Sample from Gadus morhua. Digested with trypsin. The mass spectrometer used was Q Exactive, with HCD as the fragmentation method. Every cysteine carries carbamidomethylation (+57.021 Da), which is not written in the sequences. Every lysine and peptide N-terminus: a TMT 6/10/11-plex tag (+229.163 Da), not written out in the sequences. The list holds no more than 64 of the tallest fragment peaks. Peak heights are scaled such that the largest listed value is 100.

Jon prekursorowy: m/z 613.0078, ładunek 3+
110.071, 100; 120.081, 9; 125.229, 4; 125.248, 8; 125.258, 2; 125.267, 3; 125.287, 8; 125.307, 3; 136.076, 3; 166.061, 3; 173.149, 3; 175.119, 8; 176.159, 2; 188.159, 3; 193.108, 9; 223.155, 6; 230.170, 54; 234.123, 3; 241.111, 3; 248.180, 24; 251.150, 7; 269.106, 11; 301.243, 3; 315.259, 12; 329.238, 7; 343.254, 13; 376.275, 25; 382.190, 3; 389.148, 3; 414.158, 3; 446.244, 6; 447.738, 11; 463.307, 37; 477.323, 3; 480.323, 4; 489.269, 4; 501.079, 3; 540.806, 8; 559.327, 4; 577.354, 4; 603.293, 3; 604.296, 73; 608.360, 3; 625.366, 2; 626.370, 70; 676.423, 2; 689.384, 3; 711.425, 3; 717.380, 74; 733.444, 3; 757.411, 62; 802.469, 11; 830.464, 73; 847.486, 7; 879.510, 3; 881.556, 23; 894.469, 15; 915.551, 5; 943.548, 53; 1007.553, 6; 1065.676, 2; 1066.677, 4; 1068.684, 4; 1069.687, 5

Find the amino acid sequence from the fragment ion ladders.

The 3+ precursor at m/z 613.0078 corresponds to a neutral mass of 1836.002 Da.

y ladder, read from the C-terminal end, beginning with water plus a proton (19.018):
y1 376.275: +357.257 = K(+229.16)
y2 463.307: +87.032 = S
y3 626.370: +163.063 = Y
y4 757.411: +131.041 = M
y5 894.469: +137.058 = H
y6 1007.553: +113.084 = L/I
The gap from the last y ion to the whole peptide (MH+) is 829.46, which corresponds to a gap, left open

We read the b series from the N-terminus, starting from a proton (1.007):
b1 329.238: +328.231 = V with the terminal +229.16
b2 489.269: +160.031 = C(+57.02)
b3 604.296: +115.027 = D
b4 717.380: +113.084 = L/I
b5 830.464: +113.084 = L/I
b6 943.548: +113.084 = L/I

The peptide assignment is VCDLILHMYSK, for which the calculated mass is 1836.004 Da. These steps cannot tell L from I.

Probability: 0.99
Fragment annotation: immonium H = 110.071 | immonium Y = 136.076 | y2-H2O(2+) = 223.155 | cleaved tag = 230.170 | internal HM-CO = 241.111 | internal LH = 251.150 | internal HM = 269.106 | a1 = 301.243 | b1 = 329.238 | y1 = 376.275 | internal LHM = 382.190 | internal CDL = 389.148 | y5(2+) = 447.738 | y2 = 463.307 | b2 = 489.269 | b7(2+) = 540.806 | b3 = 604.296 | y3-H2O = 608.360 | y3 = 626.370 | a4 = 689.384 | b4 = 717.380 | y4 = 757.411 | a5 = 802.469 | b5 = 830.464 | y5 = 894.469 | a6 = 915.551 | b6 = 943.548 | y6 = 1007.553